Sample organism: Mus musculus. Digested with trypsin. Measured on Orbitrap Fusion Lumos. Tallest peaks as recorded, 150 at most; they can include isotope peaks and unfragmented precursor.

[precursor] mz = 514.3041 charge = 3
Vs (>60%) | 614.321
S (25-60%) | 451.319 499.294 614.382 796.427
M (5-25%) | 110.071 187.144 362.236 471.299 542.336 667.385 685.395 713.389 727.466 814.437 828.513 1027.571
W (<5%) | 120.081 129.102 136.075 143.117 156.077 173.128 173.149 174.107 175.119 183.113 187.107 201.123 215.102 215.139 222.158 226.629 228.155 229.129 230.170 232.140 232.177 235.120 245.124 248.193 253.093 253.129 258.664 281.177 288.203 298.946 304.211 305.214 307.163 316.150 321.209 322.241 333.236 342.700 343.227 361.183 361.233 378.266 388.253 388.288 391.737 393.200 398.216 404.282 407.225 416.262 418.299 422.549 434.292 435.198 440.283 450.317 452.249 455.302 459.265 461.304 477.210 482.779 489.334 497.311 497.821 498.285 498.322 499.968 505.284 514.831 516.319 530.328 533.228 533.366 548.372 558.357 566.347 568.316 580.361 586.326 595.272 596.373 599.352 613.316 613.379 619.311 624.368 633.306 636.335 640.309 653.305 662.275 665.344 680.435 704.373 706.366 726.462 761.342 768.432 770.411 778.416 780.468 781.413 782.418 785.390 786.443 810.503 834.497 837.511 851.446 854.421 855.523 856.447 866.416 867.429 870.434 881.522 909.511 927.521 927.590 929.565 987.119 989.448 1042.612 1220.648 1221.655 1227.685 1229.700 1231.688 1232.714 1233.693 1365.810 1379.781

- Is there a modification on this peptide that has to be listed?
  Yes, modified as follows: a TMTpro tag on the N-terminus and a TMTpro tag on K8.

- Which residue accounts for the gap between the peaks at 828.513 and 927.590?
  It works out to 99.077, which fits valine (V) (residue mass 99.068).

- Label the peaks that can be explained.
  451.319 y1 +K[TMTpro], 614.382 y2 +Y, 727.466 y3 +I, 828.513 y4 +T, 927.590 y5 +V, 1042.612 y6 +D, 362.236 b1 +[TMTpro]-G, 499.294 b2 +H, 614.321 b3 +D, 713.389 b4 +V, 814.437 b5 +T, 927.521 b6 +I, 434.292 y1-NH3, 596.373 y2-H2O, 810.503 y4-H2O, 796.427 b5-H2O, 909.511 b6-H2O, 471.299 a2, 586.326 a3, 685.395 a4, 786.443 a5, 173.128 internal VT-CO, 183.113 internal VT-H2O, 187.107 internal DV-CO, 187.144 internal TI-CO, 201.123 internal VT, 215.102 internal DV, 215.139 internal TI, 253.093 internal HD, 316.150 internal DVT, 110.071 imm. H, 136.075 imm. Y, 305.214 cleaved tag

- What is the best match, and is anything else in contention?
  [TMTpro]-GHDVTIYK[TMTpro]
ID confidence: confident

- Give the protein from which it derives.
  V-type immunoglobulin domain-containing suppressor of T-cell activation (Vsir, Q9D659), residues 63 to 70.

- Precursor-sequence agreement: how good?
  The deviation from the calculated m/z of 514.3042 is -0.1 ppm.